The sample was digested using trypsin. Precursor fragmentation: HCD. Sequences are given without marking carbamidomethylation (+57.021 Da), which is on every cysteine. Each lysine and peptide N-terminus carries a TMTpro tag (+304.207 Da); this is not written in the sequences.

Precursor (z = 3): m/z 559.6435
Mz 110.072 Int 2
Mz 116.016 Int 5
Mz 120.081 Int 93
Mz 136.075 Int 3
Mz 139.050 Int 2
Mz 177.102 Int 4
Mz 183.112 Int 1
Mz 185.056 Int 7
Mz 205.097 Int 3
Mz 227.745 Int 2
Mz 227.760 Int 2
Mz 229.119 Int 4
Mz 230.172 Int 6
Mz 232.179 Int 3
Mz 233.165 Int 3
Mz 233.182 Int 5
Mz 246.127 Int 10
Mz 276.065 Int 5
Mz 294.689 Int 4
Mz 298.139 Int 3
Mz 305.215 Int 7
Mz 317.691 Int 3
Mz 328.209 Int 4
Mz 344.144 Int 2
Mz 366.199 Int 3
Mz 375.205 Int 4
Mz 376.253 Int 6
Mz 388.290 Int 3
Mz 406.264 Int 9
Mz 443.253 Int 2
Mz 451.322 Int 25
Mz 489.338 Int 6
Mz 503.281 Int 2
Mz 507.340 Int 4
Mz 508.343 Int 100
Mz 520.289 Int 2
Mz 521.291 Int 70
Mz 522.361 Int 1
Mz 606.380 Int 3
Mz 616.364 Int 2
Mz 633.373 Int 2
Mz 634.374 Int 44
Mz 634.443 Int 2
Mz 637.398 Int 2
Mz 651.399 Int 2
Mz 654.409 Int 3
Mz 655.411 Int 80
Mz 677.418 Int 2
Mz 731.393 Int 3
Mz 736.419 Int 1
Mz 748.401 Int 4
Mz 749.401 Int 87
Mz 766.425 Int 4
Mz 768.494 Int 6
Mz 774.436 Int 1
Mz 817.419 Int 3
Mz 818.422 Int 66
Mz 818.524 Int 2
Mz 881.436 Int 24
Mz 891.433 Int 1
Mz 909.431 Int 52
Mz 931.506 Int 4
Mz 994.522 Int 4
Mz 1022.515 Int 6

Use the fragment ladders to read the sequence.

Converting the precursor at m/z 559.6435 (3+) to neutral mass gives 1675.909 Da.

y series, read from the C-terminus, beginning at water plus a proton (19.018):
y1 451.322: +432.304 = K(+304.21)
y2 508.343: +57.021 = G
y3 655.411: +147.068 = F
y4 768.494: +113.083 = L/I
Difference between MH+ and the last y ion: 908.42 = an unassigned stretch

b ions in order from the N-terminus, measured from a proton (1.007):
b1 406.264: +405.257 = T with the terminal +304.21
b2 521.291: +115.027 = D
b3 634.374: +113.083 = L/I
b4 749.401: +115.027 = D
b5 909.431: +160.030 = C(+57.02)
b6 1022.515: +113.084 = L/I
Gap from the last b ion to MH+ - H2O: 636.39 = an unassigned stretch

Assigned peptide TDLDCIFGK, theoretical mass 1675.910 Da. Telling L from I takes more than these masses.

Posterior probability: 0.99
Peak labels: imm. F = 120.081, internal FG-CO = 177.102, internal FG = 205.097, internal DL = 229.119, internal DC = 276.065, tag ion = 305.215, y3^2 = 328.209, internal DLD = 344.144, b1 = 406.264, y1 = 451.322, b2-H2O = 503.281, y2 = 508.343, b2 = 521.291, a3 = 606.380, b3-H2O = 616.364, b3 = 634.374, y3-H2O = 637.398, y3 = 655.411, b4-H2O = 731.393, b4 = 749.401, y4 = 768.494, a5 = 881.436, b5 = 909.431, a6 = 994.522, b6 = 1022.515